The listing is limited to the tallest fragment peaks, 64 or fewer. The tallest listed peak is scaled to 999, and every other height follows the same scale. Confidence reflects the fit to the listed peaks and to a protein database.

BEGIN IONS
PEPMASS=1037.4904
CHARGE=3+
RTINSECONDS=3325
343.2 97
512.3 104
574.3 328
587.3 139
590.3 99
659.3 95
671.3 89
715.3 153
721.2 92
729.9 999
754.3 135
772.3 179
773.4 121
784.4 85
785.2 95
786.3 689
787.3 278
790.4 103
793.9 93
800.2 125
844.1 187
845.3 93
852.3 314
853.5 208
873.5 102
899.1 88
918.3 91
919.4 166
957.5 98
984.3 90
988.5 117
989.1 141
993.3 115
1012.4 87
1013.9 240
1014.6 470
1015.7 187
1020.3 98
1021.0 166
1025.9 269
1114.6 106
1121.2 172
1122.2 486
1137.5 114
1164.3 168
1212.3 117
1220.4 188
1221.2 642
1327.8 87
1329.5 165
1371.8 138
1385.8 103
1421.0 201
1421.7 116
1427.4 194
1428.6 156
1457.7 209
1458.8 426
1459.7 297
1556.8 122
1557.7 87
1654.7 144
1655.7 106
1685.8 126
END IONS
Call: [+304.2071]-AES[+79.9663]PTPGLTQGTEPGAGQEGAMFVHTR
Est. probability: 85%
Formula: C123[13C]7H206N35[15N]2O47PS
Calculated monoisotopic mass: 3109.4501 Da
Matched intensity: 17%
Cleavages seen: 8 of 26
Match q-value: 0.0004
Organism: Mus musculus
Observed mass: 3109.449 Da
Peak labels: 512.3 (y4), 574.3 (b3-H3PO4), 659.3 (y5), 671.3 (b4-H3PO4), 790.4 (y6), 793.9 (y15²⁺), 852.3 (b5-H2O), 853.5 (b5-H2O M+1), 918.3 (y8), 919.4 (b17-H3PO4²⁺), 1121.2 (y22²⁺), 1137.5 (b8), 1457.7 (y14)

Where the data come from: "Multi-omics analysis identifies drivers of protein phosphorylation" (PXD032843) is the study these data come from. The sample derives from Mus musculus. Conditions of this sample: strain: Collaborative Cross strains (mixed in multiplex); material: kidney; treatment: fasted 6 hours; extract: Fe-NTA phosphopeptide enrichment; multiplexed samples: male and female mice of 58 Collaborative Cross strains plus pooled reference. Cleavage enzyme: trypsin. Fragment ions were generated by CID. Low-resolution MS/MS; allow 0.5 m/z on fragment masses.